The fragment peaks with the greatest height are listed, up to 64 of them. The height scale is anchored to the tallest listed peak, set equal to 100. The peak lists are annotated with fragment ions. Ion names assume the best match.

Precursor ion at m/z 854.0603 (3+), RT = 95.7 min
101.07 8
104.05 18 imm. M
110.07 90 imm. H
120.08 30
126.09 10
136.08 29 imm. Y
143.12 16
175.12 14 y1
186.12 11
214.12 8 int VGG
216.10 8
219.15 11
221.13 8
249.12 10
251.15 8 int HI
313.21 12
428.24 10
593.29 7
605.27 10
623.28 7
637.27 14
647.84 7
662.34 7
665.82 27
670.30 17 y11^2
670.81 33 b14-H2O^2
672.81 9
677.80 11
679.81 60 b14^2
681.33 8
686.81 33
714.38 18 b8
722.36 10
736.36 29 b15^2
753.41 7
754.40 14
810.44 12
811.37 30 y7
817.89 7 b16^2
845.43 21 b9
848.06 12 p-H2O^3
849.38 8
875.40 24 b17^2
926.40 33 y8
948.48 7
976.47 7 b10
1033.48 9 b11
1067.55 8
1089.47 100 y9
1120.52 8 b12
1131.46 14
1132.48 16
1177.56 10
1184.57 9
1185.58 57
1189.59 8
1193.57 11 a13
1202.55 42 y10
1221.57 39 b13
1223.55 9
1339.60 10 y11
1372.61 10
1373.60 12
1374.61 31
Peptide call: RTATVGGAMMGSTHIYDMSTVMSR
Reliability: 90%
Close rivals: none close
Modified residues: none; Formula: C104H174N32O35S4; Precursor mass error: -4.4 ppm; Protein: Splicing factor 3B subunit 2 (SF3B2, Q13435); Organism: Homo sapiens; Measured neutral mass: 2559.159 Da; Order not shown by the fragments: R1-A8, M18-S23

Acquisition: Sample origin: Homo sapiens. Conditions of this sample: material: cultured cells; method: SILAC triplex (light, medium, heavy), Q Exactive HCD DDA; mixed cell types: embryonic stem cells, embryonic stem cell-derived MSC, bone marrow-derived MSC; extract: chromatin-bound protein fraction; fraction: 12. The protease here was trypsin. Fragmentation by HCD.